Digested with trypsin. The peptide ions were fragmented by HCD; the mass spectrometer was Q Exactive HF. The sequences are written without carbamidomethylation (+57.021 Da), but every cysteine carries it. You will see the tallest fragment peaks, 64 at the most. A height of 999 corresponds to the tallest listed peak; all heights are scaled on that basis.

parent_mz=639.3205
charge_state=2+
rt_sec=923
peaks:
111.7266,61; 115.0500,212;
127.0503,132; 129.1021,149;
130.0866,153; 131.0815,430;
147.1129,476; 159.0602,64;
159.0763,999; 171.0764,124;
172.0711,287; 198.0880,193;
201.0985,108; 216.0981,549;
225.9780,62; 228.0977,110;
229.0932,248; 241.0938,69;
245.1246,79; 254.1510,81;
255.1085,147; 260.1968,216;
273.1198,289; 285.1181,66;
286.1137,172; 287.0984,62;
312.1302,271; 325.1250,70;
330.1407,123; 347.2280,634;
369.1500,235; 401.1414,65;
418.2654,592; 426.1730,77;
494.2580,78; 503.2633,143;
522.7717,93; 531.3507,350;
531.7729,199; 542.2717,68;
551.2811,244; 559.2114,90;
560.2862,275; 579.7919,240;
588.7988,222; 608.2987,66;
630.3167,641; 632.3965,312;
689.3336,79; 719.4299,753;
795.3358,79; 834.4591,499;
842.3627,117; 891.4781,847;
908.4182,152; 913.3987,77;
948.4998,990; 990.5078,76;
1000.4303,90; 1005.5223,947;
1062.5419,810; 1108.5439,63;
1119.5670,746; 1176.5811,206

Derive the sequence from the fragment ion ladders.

The precursor m/z of 639.3205 at charge 2+ translates to a neutral mass of 1276.626 Da.

With water plus a proton (19.018) as the starting point, the y ladder from the C-terminus reads:
y1 147.1129: +128.0951 = K
y2 260.1968: +113.0839 = L/I
y3 347.2280: +87.0312 = S
y4 418.2654: +71.0374 = A
y5 531.3507: +113.0853 = L/I
y6 632.3965: +101.0458 = T
y7 719.4299: +87.0334 = S
y8 834.4591: +115.0292 = D
y9 891.4781: +57.0190 = G
y10 948.4998: +57.0217 = G
y11 1005.5223: +57.0225 = G
y12 1062.5419: +57.0196 = G
y13 1119.5670: +57.0251 = G
y14 1176.5811: +57.0141 = G
From the final y ion to the whole peptide (MH+): 101.05 = T

The b series is read from the N-terminus and starts from a proton (1.007):
b2 159.0763: +158.0690 = a mass that would fit A + S, or G + T
b3 216.0981: +57.0218 = G
b4 273.1198: +57.0217 = G
b5 330.1407: +57.0209 = G
b 559.2114: +229.0707 = a mass that would fit D + N

Record: peptide TGGGGGGDSTLASLK, matched; mass 1276.626 Da, calculated. The masses do not tell L from I, so that choice is not read from the ladders.

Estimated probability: 99%
Ions assigned:
internal-GG 115.05
y1-H2O 129.10
y1-NH3 130.09
a2 131.08
y1 147.11
b2 159.08
internal-GGG 172.07
b3-H2O 198.09
b3 216.10
internal-GGGG 229.09
a4 245.12
b4-H2O 255.11
y2 260.20
b4 273.12
internal-GGGD 287.10
b5-H2O 312.13
b5 330.14
y3 347.23
b6-H2O 369.15
y4 418.27
b7-H2O 426.17
y11-H2O^2 494.26
y11^2 503.26
y12-H2O^2 522.77
y5 531.35
y12^2 531.77
y13-H2O^2 551.28
b8 559.21
y13^2 560.29
y14-H2O^2 579.79
y14^2 588.80
precursor-H2O^2 630.32
y6 632.40
y7 719.43
y8 834.46
b11-H2O 842.36
y9 891.48
b12-H2O 913.40
y10 948.50
b13-H2O 1000.43
y11 1005.52
y12 1062.54
y13 1119.57
y14 1176.58